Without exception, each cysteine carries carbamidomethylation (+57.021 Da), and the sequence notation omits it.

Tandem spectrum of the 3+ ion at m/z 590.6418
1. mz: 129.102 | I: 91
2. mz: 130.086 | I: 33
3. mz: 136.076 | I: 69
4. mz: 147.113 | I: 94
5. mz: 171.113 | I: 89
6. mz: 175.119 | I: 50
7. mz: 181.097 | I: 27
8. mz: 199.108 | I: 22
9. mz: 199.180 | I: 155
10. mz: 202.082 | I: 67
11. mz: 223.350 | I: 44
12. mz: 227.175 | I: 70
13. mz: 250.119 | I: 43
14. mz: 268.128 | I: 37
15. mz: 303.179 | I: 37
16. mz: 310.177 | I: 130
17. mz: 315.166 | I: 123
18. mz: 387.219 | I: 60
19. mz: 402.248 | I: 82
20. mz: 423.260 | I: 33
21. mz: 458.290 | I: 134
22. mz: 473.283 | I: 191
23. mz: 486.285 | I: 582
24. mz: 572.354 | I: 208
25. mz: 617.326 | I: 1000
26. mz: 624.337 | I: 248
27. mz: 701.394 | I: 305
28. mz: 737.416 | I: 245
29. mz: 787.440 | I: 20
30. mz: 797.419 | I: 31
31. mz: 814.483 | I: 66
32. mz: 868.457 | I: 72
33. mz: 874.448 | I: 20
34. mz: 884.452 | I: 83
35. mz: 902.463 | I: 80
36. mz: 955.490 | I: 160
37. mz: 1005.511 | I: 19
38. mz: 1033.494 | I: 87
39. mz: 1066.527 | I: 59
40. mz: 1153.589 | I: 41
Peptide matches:
* RVMVMPTSMLSNLYK (0.99)
PTMs: none; Molecular formula: C77H132N20O21S3; Neutral mass: 1768.904 Da; Residues the ladder does not order: R1-M3, P6-T7, S11-N12
Labelled peaks:
129.102 → y1-H2O
130.086 → y1-NH3
136.076 → imm(Y)
147.113 → y1
171.113 → int PT-CO
181.097 → int PT-H2O
199.108 → int PT
202.082 → int SN
310.177 → y2
315.166 → int LSN
387.219 → b3
423.260 → y3
458.290 → a4
486.285 → b4
617.326 → b5
624.337 → y5
737.416 → y6
797.419 → b7-H2O
868.457 → y7
884.452 → b8-H2O
902.463 → b8
955.490 → y8
1033.494 → b9
1153.589 → y10

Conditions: The sample derives from Nitrososphaera viennensis EN76. Experimental condition: strain: EN76; material: cells; treatment: copper limitation (TETA chelator); time: 13 days; extract: TRIzol protein extract. Proteolytic enzyme: trypsin. Instrument of acquisition: Q Exactive Plus. Fragment peaks have been charge-reduced to 1+ wherever their charge could be determined.